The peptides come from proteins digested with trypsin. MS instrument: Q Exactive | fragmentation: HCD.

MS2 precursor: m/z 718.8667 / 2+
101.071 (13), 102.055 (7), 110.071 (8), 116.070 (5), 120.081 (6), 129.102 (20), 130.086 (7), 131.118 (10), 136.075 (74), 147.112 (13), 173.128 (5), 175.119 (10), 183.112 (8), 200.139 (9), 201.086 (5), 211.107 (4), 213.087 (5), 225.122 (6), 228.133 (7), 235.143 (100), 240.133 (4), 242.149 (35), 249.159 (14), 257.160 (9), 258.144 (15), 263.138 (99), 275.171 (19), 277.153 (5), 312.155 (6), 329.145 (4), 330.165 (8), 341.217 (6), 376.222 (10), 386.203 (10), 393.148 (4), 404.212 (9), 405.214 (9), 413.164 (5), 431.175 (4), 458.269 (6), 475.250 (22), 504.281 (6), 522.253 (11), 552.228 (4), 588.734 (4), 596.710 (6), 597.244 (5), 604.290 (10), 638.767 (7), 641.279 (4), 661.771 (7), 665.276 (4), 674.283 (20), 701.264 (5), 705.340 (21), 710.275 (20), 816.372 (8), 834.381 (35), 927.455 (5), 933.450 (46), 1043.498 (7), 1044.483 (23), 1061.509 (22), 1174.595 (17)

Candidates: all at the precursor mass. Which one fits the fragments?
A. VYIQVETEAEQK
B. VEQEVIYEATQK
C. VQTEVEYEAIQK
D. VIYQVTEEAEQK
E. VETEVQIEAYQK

A
Matched b and y ions stand at 13 for A, 4 for B, 3 for C, 10 for D and 3 for E.

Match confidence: firm, 99%
Assigned peaks: 235.143: a(2); 263.138: b(2); 136.075: immonium Y; 933.450: y(8); 834.381: y(7); 242.149: internal IQ; 1044.483: y(9)-NH3; 1061.509: y(9); 475.250: y(4); 705.340: y(6); 129.102: y(1)-H2O; 275.171: y(2); 1174.595: y(10); 258.144: y(2)-NH3; 249.159: internal YI-CO; 147.112: y(1); 101.071: immonium Q; 522.253: y(9)-H2O 2+; 376.222: b(3); 386.203: y(3)-H2O; 604.290: y(5); 405.214: internal YIQ; 200.139: internal QV-CO; 404.212: y(3); 257.160: y(2)-H2O; 330.165: internal VET; 816.372: y(7)-H2O; 228.133: internal QV; 130.086: y(1)-NH3; 102.055: immonium E; 1043.498: y(9)-H2O; 341.217: internal IQV; 312.155: internal VET-H2O; 504.281: b(4); 201.086: internal EA; 277.153: internal YI; 329.145: internal AEQ; 431.175: internal ETEA